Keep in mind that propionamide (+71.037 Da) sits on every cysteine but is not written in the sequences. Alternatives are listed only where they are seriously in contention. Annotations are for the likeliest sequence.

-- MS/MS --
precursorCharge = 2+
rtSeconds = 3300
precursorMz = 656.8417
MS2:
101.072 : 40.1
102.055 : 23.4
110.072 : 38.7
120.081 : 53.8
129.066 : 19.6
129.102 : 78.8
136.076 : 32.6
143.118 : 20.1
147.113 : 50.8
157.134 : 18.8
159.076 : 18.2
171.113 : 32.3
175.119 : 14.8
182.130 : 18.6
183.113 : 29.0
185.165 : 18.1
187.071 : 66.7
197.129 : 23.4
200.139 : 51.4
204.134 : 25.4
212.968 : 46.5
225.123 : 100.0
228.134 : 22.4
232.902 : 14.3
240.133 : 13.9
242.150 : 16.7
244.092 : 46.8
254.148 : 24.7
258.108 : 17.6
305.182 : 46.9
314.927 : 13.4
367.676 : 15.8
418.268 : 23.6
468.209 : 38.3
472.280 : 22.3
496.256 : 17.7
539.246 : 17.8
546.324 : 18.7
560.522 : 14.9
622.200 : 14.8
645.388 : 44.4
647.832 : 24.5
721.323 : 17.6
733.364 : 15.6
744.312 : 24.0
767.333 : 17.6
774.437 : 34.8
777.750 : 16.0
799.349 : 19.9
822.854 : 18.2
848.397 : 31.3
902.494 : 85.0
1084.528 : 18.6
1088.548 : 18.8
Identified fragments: 101.072 imm. Q, 102.055 imm. E, 129.102 y1-18, 147.113 y1, 197.129 a2, 204.134 y2, 225.123 b2, 244.092 internal-GEG, 254.148 a3, 258.108 internal-EGA, 305.182 y3, 418.268 y4, 468.209 b5, 539.246 b6, 546.324 y5, 645.388 y6, 647.832 prec-18(2+), 774.437 y7, 902.494 y9, 1088.548 y11
Suggested sequence: LQ[Ammonia-loss]GEGAEVQLTGK
Chance of being right: 70%
Neutral mass: 1311.669 Da

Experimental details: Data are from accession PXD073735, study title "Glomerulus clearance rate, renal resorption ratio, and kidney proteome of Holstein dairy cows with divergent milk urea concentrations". The biological source of the sample is Bos taurus. Recorded for this sample: strain: German Holstein; material: kidney cortex and medulla; medium: total mixed ration, 15% crude protein. The enzyme used for digestion was trypsin. Acquired on Q Exactive HF.